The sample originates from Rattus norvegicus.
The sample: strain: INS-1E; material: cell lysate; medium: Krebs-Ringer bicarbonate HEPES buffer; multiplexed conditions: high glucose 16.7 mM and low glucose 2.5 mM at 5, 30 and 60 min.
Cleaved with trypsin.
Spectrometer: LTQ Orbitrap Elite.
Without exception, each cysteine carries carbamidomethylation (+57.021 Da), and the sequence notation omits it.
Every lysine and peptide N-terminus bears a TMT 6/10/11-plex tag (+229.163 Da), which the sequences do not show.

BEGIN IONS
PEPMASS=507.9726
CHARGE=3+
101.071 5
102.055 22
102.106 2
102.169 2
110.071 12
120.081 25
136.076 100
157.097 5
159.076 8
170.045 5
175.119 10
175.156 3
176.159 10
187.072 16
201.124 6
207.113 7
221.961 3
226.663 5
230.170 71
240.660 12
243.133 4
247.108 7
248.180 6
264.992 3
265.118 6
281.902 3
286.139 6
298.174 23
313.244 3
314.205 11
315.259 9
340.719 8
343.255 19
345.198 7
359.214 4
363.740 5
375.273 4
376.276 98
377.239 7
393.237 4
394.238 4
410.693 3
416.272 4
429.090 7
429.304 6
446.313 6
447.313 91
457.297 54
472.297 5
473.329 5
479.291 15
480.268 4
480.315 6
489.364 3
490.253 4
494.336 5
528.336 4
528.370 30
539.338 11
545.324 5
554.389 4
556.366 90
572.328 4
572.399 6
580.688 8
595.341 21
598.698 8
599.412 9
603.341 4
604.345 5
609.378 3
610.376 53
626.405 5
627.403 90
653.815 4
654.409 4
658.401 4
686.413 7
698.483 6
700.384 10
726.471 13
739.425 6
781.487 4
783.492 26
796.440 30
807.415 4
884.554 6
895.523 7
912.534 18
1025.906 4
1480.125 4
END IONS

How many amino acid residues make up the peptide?
Number of residues: 10.

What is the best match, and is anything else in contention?
LNVAVGEYAK
Match confidence: very strong
Other contenders: -

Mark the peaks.
y1: 376.276
y2: 447.313
y3: 610.376
y4: 739.425
y5: 796.440
b1: 343.255
b2: 457.297
b3: 556.366
b4: 627.403
b5: 726.471
b6: 783.492
b7: 912.534
b3-NH3: 539.338
a1: 315.259
a2: 429.304
a3: 528.370
a4: 599.412
internal VG: 157.097
internal GE-CO: 159.076
internal GE: 187.072
internal VGE: 286.139
E immonium: 102.055
Y immonium: 136.076
whole tag: 230.170

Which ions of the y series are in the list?
y1, y2, y3, y4 and y5.